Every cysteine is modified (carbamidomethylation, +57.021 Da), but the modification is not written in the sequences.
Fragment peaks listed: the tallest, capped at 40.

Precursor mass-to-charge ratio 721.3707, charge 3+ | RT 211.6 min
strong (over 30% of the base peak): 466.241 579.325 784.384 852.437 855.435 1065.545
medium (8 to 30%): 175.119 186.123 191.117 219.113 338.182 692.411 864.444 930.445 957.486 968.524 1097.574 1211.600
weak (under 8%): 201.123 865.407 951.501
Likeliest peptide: FLSHVEAALEGGVCLLQYR
Confidence in the match: very strong
Runners-up: nothing close
Modified residues: only the fixed ones | Calculated monoisotopic mass: 2161.0990 Da | Cleavages seen: 11 of 18 | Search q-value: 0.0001 | From protein: Thiamine-phosphate synthase (thiE, Q88DP1) | Position in protein: 19-37 | Taxon: Pseudomonas putida
Peaks accounted for: 175.119 y1; 201.123 int(LS); 338.182 y2; 466.241 y3; 579.325 y4; 692.411 y5; 784.384 b7; 852.437 y6; 855.435 b8; 951.501 y7; 968.524 b9; 1065.545 y9; 1097.574 b10; 1211.600 b12

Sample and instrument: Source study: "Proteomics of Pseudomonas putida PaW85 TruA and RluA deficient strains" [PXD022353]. Sample: Pseudomonas putida KT2440. Sample details: strain: PaW85 (KT2440 isogenic); material: whole cells; genotype: truA deletion; medium: M9 glucose + casamino acids; time: mid-log phase. Proteolysis was carried out with trypsin. Spectra were acquired on LTQ Orbitrap XL.